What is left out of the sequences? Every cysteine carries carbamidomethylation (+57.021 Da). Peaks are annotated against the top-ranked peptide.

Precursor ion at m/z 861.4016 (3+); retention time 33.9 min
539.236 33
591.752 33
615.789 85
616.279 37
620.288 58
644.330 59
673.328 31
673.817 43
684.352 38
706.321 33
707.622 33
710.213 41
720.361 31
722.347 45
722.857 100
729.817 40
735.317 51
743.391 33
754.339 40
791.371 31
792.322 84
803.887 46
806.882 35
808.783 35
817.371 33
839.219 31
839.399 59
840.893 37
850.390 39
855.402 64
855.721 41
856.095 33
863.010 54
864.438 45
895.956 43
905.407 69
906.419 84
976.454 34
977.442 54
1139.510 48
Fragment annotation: b11++ at 615.789 | y5 at 620.288 | b13++ at 722.347 | y6 at 735.317 | y7 at 792.322 | b14++ at 803.887 | y15++ at 817.371 | b15++ at 839.399 | prec-H2O+++ at 855.402 | prec-NH3+++ at 855.721 | b16++ at 895.956 | y8 at 905.407 | y9 at 976.454 | y10 at 1139.510
Likeliest peptide: VNEHLQVEGHSNVYAIGDCADVR
Probability correct: 90%
PTMs: only the fixed ones
Matched intensity: 41%
Bond coverage: 8 of 22
From protein: Ferroptosis suppressor protein 1 (AIFM2, Q9BRQ8)
Protein positions: 268-290
Protein's organism: Homo sapiens
Order not fixed by the main ion series: V1-E8, G9-S11, N12-V13, C19-R23

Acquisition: Sampled organism(s): Homo sapiens. Sample conditions: material: esophagogastric junction tissue. Protease used: trypsin. Spectra from autoflex.